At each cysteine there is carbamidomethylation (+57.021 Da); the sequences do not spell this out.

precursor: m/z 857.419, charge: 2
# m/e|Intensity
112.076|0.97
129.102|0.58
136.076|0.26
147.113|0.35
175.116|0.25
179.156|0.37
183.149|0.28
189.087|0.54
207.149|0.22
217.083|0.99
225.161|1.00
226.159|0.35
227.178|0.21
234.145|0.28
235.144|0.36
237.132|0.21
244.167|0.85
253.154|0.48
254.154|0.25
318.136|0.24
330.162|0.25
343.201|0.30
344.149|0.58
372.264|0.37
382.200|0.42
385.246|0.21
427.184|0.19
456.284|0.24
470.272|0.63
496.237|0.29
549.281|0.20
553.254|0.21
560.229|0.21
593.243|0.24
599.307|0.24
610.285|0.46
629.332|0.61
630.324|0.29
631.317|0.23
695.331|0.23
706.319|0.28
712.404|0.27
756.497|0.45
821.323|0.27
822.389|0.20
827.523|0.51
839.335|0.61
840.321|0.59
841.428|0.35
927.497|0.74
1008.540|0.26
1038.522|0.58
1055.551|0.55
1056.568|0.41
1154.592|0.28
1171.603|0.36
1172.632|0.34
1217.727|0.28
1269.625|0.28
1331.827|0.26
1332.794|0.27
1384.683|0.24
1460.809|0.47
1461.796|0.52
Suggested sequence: SELDDVQSQLEHVSK (prob. 0.99)
Modified residues: none; Formula: C71H116N20O29; Calculated mass: 1712.8217 Da; Bonds covered: 11 of 14; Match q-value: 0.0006; Observed mass: 1712.823 Da; Order taken from the database: S1-E2, S8-Q9, H12-V13
Interpreted peaks: 217.08 [b2], 927.50 [y8], 470.27 [y4], 1038.52 [y9-NH3], 129.10 [y1-H2O], 1055.55 [y9], 189.09 [a2], 147.11 [y1], 1269.63 [y11], 234.15 [y2], 712.40 [y6], 330.16 [b3], 599.31 [y5], 1384.68 [y12], 560.23 [b5], 427.18 [b4-H2O]

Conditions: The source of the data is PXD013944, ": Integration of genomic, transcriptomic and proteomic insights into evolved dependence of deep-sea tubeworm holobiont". Experimental condition: organism: Paraescarpia echinospica with endosymbiont; material: trophosome; setting: deep-sea cold seep. Proteins were subjected to digestion with trypsin. Source instrument: LTQ Orbitrap.